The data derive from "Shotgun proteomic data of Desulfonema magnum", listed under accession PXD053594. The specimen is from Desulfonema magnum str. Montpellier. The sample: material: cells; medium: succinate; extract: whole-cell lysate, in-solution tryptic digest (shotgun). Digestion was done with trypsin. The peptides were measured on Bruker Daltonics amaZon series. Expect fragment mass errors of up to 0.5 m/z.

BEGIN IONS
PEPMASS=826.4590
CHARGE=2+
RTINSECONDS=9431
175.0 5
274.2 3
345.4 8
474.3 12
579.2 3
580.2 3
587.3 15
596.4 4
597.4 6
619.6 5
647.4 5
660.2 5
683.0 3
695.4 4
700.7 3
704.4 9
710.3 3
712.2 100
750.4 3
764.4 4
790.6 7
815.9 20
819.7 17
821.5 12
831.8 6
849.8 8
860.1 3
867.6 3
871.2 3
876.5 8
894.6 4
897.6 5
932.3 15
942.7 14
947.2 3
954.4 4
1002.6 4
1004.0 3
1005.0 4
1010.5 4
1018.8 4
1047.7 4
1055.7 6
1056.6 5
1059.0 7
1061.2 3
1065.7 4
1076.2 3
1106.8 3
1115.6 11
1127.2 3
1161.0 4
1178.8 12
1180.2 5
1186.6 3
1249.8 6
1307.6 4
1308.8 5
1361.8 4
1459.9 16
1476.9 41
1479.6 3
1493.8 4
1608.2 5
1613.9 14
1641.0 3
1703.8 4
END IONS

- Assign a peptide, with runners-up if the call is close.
  EVPEAALNQILEAVR, secure

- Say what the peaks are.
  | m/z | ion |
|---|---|
| 274.2 | y2 |
| 345.4 | y3 |
| 474.3 | y4 |
| 587.3 | y5 |
| 700.7 | y6 |
| 942.7 | y8 |
| 1055.7 | y9 |
| 712.2 | y13^2 |
| 597.4 | b6 |
| 1065.7 | b10 |
| 1178.8 | b11 |
| 1308.8 | y12-H2O |
| 1047.7 | b10-H2O |
| 1361.8 | b13-NH3 |
| 1459.9 | b14-H2O |
| 1056.6 | y9+i |

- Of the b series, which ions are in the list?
  b6, b10 and b11.